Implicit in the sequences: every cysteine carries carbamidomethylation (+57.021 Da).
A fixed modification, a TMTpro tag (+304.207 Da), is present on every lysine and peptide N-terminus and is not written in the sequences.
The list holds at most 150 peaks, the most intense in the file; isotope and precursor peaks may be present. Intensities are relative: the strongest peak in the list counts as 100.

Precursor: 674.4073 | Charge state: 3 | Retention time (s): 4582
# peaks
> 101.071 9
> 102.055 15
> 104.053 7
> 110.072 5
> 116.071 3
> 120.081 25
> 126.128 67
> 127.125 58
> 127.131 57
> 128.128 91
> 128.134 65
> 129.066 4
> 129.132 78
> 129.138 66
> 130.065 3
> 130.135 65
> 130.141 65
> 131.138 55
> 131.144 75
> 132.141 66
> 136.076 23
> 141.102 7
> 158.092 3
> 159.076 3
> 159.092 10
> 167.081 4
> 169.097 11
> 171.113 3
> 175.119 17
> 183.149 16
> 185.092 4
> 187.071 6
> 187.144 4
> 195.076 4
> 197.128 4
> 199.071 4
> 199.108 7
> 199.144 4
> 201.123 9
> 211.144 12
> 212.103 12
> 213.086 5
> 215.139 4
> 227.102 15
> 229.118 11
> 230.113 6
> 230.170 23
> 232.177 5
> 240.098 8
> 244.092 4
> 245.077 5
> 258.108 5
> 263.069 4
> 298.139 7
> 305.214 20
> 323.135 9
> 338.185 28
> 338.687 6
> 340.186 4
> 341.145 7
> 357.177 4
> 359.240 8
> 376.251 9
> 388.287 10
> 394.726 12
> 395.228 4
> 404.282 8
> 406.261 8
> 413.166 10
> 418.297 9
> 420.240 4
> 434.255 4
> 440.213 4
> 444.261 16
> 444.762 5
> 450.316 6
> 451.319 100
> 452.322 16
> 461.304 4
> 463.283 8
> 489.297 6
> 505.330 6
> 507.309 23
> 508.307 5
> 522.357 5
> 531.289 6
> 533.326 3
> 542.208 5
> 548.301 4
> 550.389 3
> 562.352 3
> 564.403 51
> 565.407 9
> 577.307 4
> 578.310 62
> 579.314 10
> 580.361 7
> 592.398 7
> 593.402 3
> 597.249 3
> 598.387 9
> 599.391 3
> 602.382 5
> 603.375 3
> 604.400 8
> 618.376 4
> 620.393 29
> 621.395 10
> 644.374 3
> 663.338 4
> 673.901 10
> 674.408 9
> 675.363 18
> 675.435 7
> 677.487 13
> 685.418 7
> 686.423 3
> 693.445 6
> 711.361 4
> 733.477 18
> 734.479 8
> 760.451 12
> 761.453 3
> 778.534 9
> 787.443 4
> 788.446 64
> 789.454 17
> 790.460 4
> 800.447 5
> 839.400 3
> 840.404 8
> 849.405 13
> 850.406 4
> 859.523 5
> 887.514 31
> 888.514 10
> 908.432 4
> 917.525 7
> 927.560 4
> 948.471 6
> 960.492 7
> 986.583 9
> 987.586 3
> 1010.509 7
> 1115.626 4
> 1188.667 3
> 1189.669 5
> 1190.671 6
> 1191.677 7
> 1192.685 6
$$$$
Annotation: y1 = 451.319 | y2 = 564.403 | y3 = 677.487 | y4 = 778.534 | b1 = 376.251 | b2 = 463.283 | b3 = 578.310 | b5 = 788.446 | b6 = 887.514 | b7 = 986.583 | b8 = 1115.626 | a5 = 760.451 | a6 = 859.523 | p^3 = 674.408 | internal VEQ = 357.177 | Imm-Q = 101.071 | Imm-E = 102.055 | whole tag = 305.214 | tag reporter = 126.128 | tag reporter = 127.125 | tag reporter = 127.131 | tag reporter = 128.128 | tag reporter = 128.134 | tag reporter = 129.132 | tag reporter = 129.138 | tag reporter = 130.135 | tag reporter = 130.141 | tag reporter = 131.138 | tag reporter = 131.144 | tag reporter = 132.141 | y1+i = 452.322 | y2+i = 565.407 | b3+i = 579.314 | a5+i = 761.453 | b5+i = 789.454 | b5+2i = 790.460 | b6+i = 888.514 | b7+i = 987.586
Assignment: ASDPLVVEQTLLK (confidence 0.99)
Chemical formula: C79[13C]14H159N17[15N]4O27 | Calculated mass: 2020.2065 Da | Cleavages seen: 11 of 12 | Observed mass: 2020.200 Da | Residues whose order the peaks leave open: P4-L5
Looks chimeric with: GWDEGVIGMQIGEVAR [z=3] - y1 = 175.119 | y5 = 531.289 | y6 = 644.374 | b3 = 663.338 | b5 = 849.405 | b6 = 948.471 | y9 = 960.492

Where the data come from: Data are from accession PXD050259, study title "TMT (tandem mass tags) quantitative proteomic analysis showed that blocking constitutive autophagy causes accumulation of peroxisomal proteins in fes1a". Sample origin: Arabidopsis thaliana. Conditions of this sample: material: seedlings; medium: MS solid medium. The sample was digested using trypsin. Instrument: Q Exactive HF, HCD.